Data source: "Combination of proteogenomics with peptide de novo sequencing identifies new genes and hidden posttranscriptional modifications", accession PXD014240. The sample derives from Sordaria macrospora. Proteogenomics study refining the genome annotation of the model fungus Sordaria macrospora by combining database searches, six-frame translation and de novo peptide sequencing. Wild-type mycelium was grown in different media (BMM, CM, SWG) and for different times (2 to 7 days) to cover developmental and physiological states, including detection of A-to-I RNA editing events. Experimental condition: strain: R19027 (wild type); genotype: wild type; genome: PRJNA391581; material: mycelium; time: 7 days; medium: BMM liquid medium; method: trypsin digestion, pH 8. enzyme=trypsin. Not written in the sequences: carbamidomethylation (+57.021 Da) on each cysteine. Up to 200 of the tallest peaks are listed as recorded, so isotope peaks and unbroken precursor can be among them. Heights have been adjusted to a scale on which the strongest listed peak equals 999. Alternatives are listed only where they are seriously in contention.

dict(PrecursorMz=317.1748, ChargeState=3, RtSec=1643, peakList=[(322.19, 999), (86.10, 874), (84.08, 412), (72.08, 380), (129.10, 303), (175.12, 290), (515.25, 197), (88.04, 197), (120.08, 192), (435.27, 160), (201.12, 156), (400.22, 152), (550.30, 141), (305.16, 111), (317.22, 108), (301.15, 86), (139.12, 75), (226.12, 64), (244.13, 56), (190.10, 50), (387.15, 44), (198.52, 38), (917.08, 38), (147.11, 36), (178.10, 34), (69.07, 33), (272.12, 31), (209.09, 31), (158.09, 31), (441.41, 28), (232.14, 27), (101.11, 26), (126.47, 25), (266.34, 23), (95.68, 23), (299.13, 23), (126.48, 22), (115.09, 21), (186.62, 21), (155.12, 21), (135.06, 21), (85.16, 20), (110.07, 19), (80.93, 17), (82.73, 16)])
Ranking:
1) KN(+0.98)GVDIFR, 99%
Modifications: deamidation on N2
Molecular formula: C42H68N12O13
Mass error: -0.3 ppm
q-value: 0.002
Source protein: Pyruvate carboxylase (SMACR_05967, A0A8S8ZUM7)
Position in protein: 641-648
Residues whose order the peaks leave open: K1-N2
Annotation: y1 (175.12), y2 (322.19), y3 (435.27), y4 (550.30), b2 (244.13), b3 (301.15), b4 (400.22), b5 (515.25), y1-NH3 (158.09), y2-NH3 (305.16), b2-H2O (226.12), a1 (101.11), internal N(+0.98)GV (272.12), internal N(+0.98)GVD (387.15), immonium V (72.08), immonium K-NH3 (84.08), immonium L/I (86.10), immonium D (88.04), immonium F (120.08)